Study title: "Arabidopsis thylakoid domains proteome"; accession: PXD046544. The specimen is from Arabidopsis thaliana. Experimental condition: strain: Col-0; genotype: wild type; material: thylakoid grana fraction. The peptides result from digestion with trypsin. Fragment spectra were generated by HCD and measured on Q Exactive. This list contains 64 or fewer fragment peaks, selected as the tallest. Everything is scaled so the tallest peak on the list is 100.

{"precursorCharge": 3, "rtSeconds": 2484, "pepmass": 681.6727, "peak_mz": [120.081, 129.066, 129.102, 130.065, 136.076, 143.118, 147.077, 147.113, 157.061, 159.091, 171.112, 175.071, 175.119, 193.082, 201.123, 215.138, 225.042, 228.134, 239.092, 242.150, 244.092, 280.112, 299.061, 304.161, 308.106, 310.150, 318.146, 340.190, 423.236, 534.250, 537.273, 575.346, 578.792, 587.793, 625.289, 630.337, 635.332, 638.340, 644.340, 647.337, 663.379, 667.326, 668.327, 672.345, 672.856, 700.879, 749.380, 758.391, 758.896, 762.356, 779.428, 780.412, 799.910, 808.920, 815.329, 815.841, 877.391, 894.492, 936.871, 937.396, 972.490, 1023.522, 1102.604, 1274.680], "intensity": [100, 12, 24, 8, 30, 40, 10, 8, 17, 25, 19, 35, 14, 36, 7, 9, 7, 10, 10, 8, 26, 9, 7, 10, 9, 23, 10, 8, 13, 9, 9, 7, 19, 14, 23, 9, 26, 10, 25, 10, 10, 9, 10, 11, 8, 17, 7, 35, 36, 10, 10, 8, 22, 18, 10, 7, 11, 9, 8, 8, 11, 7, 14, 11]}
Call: ATHLSDPLHTTIIDTFSSS
Assignment confidence: 99%
Next best: none found
Calculated monoisotopic mass: 2041.9956 Da; Precursor mass error: +0.3 ppm; Explained intensity: 50%; Bond coverage: 12 of 18; Termini: one end was not made by the enzyme; Residues the ladder does not order: A1-H3, S5-D6, P7-H9
Fragment matches: y(2) 193.082, y(3) 280.112, b(3) 310.150, b(4) 423.236, b(6) 625.289, b(9) 972.490, b(10)^2+ 537.273, b(11)^2+ 587.793, b(12)^2+ 644.340, b(13)^2+ 700.879, b(14)^2+ 758.391, b(15)^2+ 808.920, y(2)-H2O 175.071, b(11)-H2O^2+ 578.792, b(12)-H2O^2+ 635.332, b(14)-H2O^2+ 749.380, b(15)-H2O^2+ 799.910, int LS 201.123, int TI 215.138, int PLHTTI 663.379, F immonium 120.081, b(14)^2+ isotope 758.896